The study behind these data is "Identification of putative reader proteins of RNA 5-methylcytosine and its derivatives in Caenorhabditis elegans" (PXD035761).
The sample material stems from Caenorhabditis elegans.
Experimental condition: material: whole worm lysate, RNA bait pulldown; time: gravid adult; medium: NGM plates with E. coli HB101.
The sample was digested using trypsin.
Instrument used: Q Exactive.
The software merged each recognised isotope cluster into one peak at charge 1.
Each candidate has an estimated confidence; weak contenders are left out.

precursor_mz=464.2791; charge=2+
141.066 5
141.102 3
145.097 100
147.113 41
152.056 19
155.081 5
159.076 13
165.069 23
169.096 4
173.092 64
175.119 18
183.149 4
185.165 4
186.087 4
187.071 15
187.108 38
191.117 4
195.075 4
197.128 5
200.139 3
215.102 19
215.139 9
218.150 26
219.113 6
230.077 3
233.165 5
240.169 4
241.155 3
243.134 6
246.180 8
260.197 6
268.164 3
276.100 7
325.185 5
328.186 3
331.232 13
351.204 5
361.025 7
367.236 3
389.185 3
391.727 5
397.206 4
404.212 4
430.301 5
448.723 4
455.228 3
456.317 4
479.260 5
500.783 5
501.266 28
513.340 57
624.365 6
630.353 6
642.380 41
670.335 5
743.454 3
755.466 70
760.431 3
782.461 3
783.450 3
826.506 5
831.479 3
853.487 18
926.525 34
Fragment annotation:
mz,ion
147.113,y1 +K
246.180,y2 +V
456.317,y4 +PI
513.340,y5 +G
642.380,y6 +E
755.466,y7 +L
826.506,y8 +A
173.092,b2 +TA
624.365,y6-H2O
155.081,b2-H2O
268.164,b3-H2O
397.206,b4-H2O
145.097,a2
159.076,internal EG-CO
187.071,internal EG
215.139,internal LE-CO
243.134,internal LE
367.236,internal GPIV
Peptide: TALEGPIVK (prob. 99%)
PTMs: none
Formula: C42H74N10O13
Calculated monoisotopic mass: 926.5437 Da
Precursor error: -0.0 ppm
Intensity explained: 54%
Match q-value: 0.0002
From protein: NUP160 middle TPR domain-containing protein (npp-6, Q8T8M4)
Position in protein: 695-703
Precursor neutral mass: 926.544 Da